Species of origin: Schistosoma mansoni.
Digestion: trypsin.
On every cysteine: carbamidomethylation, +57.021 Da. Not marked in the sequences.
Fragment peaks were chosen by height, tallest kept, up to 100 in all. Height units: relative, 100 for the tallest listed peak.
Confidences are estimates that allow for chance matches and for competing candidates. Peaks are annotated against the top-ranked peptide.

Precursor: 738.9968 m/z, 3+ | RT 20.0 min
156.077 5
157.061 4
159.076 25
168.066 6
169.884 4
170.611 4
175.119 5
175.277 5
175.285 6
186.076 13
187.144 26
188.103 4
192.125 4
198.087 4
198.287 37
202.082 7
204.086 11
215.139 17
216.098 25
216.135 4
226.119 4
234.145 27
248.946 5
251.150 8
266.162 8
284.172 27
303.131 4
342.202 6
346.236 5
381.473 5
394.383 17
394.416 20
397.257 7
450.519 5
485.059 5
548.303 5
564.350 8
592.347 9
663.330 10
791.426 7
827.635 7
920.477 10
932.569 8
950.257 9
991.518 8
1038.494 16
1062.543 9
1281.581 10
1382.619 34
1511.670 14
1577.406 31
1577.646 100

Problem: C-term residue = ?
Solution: K, lysine.

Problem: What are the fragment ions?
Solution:
159.08  b2+
188.10  a3+
198.09  b3-H2O+
202.08  int(GGS)
216.10  b3+
216.14  y2-H2O+
234.15  y2+
303.13  b4+
548.30  y5+
663.33  y6+
791.43  y7+
1038.49  y9+
1281.58  y11+
1382.62  y12+
1511.67  y13+

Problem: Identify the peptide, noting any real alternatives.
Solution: TGGSSNTVETNESCKDNSISK
Reliability: firm, 99%

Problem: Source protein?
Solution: Putative non-canonical ubiquitin conjugating enzyme (A0A3Q0KTQ5), residues 472 to 492 (shared; other genes: 1).

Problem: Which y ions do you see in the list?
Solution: y2, y5, y6, y7, y9, y11, y12 and y13.